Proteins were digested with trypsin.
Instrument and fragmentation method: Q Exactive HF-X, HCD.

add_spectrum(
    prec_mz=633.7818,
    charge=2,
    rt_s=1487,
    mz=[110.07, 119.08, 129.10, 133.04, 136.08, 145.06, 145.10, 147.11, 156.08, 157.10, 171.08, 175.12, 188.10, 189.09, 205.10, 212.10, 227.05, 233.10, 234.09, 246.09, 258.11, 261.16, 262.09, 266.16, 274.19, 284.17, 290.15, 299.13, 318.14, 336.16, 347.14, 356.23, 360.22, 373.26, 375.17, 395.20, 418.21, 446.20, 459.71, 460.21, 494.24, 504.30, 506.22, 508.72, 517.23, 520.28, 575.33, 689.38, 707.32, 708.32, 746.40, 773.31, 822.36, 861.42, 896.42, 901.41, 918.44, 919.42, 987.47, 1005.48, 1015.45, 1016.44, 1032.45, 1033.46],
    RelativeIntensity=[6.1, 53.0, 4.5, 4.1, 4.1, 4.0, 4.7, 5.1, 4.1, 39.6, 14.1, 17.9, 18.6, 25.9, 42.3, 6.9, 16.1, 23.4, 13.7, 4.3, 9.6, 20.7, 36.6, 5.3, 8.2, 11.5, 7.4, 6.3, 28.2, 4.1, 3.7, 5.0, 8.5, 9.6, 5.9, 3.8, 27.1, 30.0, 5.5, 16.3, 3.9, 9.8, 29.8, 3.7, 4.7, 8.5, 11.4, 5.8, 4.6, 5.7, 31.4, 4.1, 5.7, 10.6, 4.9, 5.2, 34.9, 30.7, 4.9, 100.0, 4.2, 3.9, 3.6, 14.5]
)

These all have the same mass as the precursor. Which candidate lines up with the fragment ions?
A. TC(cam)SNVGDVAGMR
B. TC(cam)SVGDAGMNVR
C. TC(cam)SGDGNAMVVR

C - TC(cam)SGDGNAMVVR. Matched ions (b and y): 4 for A, 5 for B and 11 for C.

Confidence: near certain
Annotation: [(1005.48, "y10"), (262.09, "b2"), (918.44, "y9"), (746.40, "y7"), (175.12, "y1"), (234.09, "a2"), (575.33, "y5"), (861.42, "y8"), (504.30, "y4"), (373.26, "y3"), (274.19, "y2"), (689.38, "y6"), (356.23, "y3-NH3"), (987.47, "y10-H2O"), (133.04, "immonium C(cam)"), (494.24, "y10-H2O^2")]